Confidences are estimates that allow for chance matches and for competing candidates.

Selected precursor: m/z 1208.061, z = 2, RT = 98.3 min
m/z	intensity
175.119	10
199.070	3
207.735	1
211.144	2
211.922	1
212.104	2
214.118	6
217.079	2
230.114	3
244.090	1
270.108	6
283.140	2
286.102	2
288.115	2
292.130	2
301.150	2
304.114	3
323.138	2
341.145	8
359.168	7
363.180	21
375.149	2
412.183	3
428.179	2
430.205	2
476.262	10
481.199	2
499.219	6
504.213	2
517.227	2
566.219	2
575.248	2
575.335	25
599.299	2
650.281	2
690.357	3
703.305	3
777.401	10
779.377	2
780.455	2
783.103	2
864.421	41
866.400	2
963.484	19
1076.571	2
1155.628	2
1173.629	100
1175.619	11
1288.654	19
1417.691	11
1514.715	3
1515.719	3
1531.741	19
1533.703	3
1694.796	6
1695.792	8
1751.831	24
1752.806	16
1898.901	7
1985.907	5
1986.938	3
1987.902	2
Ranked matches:
- AAASESFGYNT[+27.9949]DPIVSSDVIGMR (confidence 0.90)
Modified residues: formylation on T11
Formula: C103H159N27O38S
Share of listed intensity explained: 89%
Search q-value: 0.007
Measured neutral mass: 2414.107 Da
Labelled peaks:
* 175.119 = y1+ +R
* 363.180 = y3+ +GM
* 476.262 = y4+ +I
* 575.335 = y5+ +V
* 690.357 = y6+ +D
* 777.401 = y7+ +S
* 864.421 = y8+ +S
* 963.484 = y9+ +V
* 1076.571 = y10+ +I
* 1173.629 = y11+ +P
* 1288.654 = y12+ +D
* 1417.691 = y13+ +T[+27.9949]
* 1531.741 = y14+ +N
* 1694.796 = y15+ +Y
* 1751.831 = y16+ +G
* 1898.901 = y17+ +F
* 1985.907 = y18+ +S
* 214.118 = b3+ +AAA
* 301.150 = b4+ +S
* 517.227 = b6+ +ES
* 1155.628 = y11-H2O+
* 1514.715 = y14-NH3+
* 283.140 = b4-H2O+
* 412.183 = b5-H2O+
* 499.219 = b6-H2O+
* 703.305 = b8-H2O+
* 1533.703 = b15-H2O+
* 199.070 = internal SE-H2O
* 211.144 = internal PI
* 212.104 = internal AAS-H2O
* 217.079 = internal SE
* 230.114 = internal AAS
* 244.090 = internal NT[+27.9949]
* 270.108 = internal ASE-H2O
* 286.102 = internal SES-H2O
* 288.115 = internal ASE
* 292.130 = internal SFG
* 304.114 = internal SES
* 375.149 = internal ASES
* 599.299 = internal PIVSSD
* 1515.719 = y14-NH3+ isotope
* 1695.792 = y15+ isotope
* 1752.806 = y16+ isotope
* 1986.938 = y18+ isotope

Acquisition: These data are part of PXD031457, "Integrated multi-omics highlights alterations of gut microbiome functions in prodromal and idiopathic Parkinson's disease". The sample: organism: human gut metagenome; material: feces. Proteolytic enzyme: trypsin. The spectra were recorded on Q Exactive HF.